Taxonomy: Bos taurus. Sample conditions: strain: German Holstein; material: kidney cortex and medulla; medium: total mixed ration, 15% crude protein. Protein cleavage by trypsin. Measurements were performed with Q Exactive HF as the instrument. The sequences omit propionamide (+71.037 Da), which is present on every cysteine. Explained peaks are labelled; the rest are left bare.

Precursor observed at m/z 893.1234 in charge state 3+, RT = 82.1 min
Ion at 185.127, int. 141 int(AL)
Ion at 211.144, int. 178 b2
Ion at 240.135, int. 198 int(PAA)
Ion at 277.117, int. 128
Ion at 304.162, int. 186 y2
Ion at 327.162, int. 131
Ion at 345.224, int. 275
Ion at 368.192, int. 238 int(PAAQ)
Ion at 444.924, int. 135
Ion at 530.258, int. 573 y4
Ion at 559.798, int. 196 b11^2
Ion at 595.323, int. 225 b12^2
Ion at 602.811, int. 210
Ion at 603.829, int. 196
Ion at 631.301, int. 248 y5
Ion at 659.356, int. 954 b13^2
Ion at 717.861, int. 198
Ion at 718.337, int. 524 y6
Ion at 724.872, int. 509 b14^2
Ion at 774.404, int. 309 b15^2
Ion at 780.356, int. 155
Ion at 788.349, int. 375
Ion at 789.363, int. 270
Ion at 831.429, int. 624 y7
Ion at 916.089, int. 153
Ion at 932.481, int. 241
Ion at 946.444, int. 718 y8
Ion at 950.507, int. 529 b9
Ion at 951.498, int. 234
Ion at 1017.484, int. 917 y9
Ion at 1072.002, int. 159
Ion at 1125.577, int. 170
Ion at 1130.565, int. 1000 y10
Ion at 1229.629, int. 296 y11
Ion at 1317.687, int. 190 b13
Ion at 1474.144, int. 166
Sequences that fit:
1) LPGALM(ox)HTLPAAQMVIADLSTPEER (highly likely)
Mods: oxidation on M6
Molecular formula: C116H193N31O37S2
Precursor mass error: -4.9 ppm
Explained intensity: 73%
Bond coverage: 14 of 24
Protein match: Organic cation transporter-like protein 2 (SLC22A18, A0AAA9TLE3)
Order not shown by the fragments: L1-P2, G3-L9, P10-A11, P22-E23, E24-R25